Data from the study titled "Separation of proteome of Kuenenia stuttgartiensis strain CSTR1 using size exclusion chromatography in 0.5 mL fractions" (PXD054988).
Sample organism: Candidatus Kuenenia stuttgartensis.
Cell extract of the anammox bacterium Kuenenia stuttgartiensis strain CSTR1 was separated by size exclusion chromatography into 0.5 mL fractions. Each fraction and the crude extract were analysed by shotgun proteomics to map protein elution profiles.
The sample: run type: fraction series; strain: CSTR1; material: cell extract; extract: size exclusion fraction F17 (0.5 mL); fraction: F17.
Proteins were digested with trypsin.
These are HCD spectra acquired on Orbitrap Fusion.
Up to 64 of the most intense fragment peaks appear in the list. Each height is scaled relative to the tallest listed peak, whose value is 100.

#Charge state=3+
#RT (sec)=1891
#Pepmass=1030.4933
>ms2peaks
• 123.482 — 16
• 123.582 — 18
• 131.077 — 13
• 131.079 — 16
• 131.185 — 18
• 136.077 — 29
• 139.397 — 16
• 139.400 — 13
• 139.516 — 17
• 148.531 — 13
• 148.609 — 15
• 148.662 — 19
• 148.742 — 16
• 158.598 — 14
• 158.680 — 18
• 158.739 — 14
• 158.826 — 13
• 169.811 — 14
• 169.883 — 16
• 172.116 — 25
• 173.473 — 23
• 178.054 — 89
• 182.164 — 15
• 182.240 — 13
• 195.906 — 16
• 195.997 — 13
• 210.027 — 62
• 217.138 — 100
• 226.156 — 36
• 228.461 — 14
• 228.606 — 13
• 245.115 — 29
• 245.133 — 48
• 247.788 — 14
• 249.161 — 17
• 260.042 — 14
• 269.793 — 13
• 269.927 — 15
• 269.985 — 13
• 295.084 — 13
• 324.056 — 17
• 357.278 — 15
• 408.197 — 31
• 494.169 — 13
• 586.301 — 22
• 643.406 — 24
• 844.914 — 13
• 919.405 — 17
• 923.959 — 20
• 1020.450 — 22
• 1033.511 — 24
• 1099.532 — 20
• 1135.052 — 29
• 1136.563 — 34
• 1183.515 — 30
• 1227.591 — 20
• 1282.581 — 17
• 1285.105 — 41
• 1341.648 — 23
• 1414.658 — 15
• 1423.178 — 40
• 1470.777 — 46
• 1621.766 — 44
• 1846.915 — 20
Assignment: MIYLDNAATSYPKPEIVYTSMDTFYR - high
Modified residues: none
Chemical formula: C141H209N31O43S2
Intensity explained: 39%
Cleavages seen: 13 of 25
From protein: cysteine desulfurase (csdB, Q1Q0I8)
Protein positions: 1-26
Taxon: Kuenenia stuttgartiensis
Neutral mass: 3088.458 Da
What each peak is:
* 136.077 = immonium Y
* 217.138 = a(2)
* 245.133 = b(2)
* 408.197 = b(3)
* 586.301 = y(4)
* 919.405 = y(7)
* 923.959 = y(15)(2+)
* 1020.450 = y(8)
* 1099.532 = y(18)(2+)
* 1135.052 = y(19)(2+)
* 1183.515 = y(9)
* 1227.591 = y(21)(2+)
* 1282.581 = y(10)
* 1285.105 = y(22)(2+)
* 1341.648 = y(23)(2+)
* 1414.658 = y(24)-17(2+)
* 1423.178 = y(24)(2+)
* 1621.766 = y(13)
* 1846.915 = y(15)